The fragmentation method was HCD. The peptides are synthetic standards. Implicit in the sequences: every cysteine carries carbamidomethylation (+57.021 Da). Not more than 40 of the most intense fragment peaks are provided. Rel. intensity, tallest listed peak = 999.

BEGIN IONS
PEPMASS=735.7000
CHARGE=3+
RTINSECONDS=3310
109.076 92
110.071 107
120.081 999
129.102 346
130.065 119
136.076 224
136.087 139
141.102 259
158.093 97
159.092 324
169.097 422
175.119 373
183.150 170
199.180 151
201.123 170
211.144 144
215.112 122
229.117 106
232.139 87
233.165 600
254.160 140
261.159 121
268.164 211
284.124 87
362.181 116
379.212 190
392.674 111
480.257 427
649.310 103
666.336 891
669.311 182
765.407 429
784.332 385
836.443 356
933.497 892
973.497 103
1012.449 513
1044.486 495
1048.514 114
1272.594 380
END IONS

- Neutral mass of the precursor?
  Neutral mass: 2204.078 Da; formula: (m/z − 1.00728) × 3.

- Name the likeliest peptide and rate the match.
  LFPRNWDDLDPAVWTFGR, probability 99%

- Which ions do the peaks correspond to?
  175.119 -> y1+, 232.139 -> y2+, 379.212 -> y3+, 480.257 -> y4+, 666.336 -> y5+, 765.407 -> y6+, 836.443 -> y7+, 933.497 -> y8+, 1048.514 -> y9+, 261.159 -> b2+, 1044.486 -> b8+, 1272.594 -> b10+, 158.093 -> y1-NH3+, 215.112 -> y2-NH3+, 362.181 -> y3-NH3+, 649.310 -> y5-NH3+, 233.165 -> a2+, 141.102 -> int(PA-CO), 169.097 -> int(PA), 201.123 -> int(DL-CO), 229.117 -> int(DL), 254.160 -> int(PR), 268.164 -> int(PAV), 284.124 -> int(DPA), 669.311 -> int(PRNWD), 784.332 -> int(PRNWDD), 120.081 -> immonium F, 159.092 -> immonium W

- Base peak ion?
  The annotation at m/z 120.081 is immonium F, which stands for the immonium ion of phenylalanine.

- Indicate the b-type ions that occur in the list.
  b2, b8 and b10.

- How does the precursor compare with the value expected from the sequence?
  The theoretical m/z is 735.7007, which gives an error of -1.0 ppm.